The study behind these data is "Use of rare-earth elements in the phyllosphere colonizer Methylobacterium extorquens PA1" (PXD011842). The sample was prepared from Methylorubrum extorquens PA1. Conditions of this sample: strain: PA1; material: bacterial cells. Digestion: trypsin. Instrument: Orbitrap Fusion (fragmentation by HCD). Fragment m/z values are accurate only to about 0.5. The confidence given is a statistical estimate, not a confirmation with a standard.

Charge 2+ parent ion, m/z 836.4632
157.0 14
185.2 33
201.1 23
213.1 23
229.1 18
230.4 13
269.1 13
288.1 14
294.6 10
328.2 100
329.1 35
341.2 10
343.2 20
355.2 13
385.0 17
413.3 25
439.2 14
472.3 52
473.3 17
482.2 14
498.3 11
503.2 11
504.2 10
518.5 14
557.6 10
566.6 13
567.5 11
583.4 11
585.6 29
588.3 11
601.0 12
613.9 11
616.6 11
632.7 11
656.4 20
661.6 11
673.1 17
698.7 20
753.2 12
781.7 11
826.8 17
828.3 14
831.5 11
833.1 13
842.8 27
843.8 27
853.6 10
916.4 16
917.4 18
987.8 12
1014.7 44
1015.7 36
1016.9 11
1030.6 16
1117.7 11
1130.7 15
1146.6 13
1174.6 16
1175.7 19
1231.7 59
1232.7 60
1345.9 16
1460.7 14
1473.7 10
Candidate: VLDIGC[Carbamidomethyl]GDGSLLALLR
Conf.: 99%
Mods: carbamidomethylation on C6
Share of listed intensity explained: 43%
Cleavages seen: 10 of 15
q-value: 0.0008
From protein: Methionine biosynthesis protein MetW (metW, A0AAX3WK66)
Location: 44-59
Neutral mass: 1670.912 Da
Stretches of unproven order: V1-L2, G7-D8, G9-S10, A13-L14, L15-R16
What each peak is: 288.1 [y2], 472.3 [y4], 585.6 [y5], 698.7 [y6], 842.8 [y8], 1014.7 [y10], 1174.6 [y11], 1231.7 [y12], 616.6 [y12++], 673.1 [y13++], 213.1 [b2], 328.2 [b3], 498.3 [b5], 185.2 [a2], 413.3 [a4], 473.3 [y4 13C], 1015.7 [y10 13C]